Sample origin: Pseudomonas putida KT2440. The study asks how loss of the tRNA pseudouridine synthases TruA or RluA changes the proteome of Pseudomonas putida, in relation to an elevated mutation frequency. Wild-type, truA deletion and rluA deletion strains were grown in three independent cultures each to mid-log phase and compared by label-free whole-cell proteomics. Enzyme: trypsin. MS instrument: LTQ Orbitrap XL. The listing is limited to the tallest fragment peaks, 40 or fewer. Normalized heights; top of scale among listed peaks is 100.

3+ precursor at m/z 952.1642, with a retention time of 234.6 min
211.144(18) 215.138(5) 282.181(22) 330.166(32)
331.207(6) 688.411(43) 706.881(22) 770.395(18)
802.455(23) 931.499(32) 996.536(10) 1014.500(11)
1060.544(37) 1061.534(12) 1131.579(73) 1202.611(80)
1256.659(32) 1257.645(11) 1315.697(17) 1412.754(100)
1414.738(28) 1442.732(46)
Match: TLDVGGDKPLPYWPIAAEENPFLGVR (near certain)
Molecular formula: C133H200N32O38 | Theoretical neutral mass: 2853.4701 Da | Bond coverage: 13 of 25 | Precursor neutral mass: 2853.471 Da | Order taken from the database: T1-L2, V4-L10, P11-Y12, P21-L23, G24-R26
Annotated peaks: 211.144 (internal-PL) | 215.138 (b2+) | 282.181 (internal-PIA) | 330.166 (b3+) | 331.207 (y3+) | 688.411 (y6+) | 706.881 (y13++) | 770.395 (b14++) | 802.455 (y7+) | 931.499 (y8+) | 996.536 (b10+) | 1060.544 (y9+) | 1131.579 (y10+) | 1202.611 (y11+) | 1256.659 (b12+) | 1315.697 (y12+) | 1412.754 (y13+) | 1414.738 (a13+) | 1442.732 (b13+)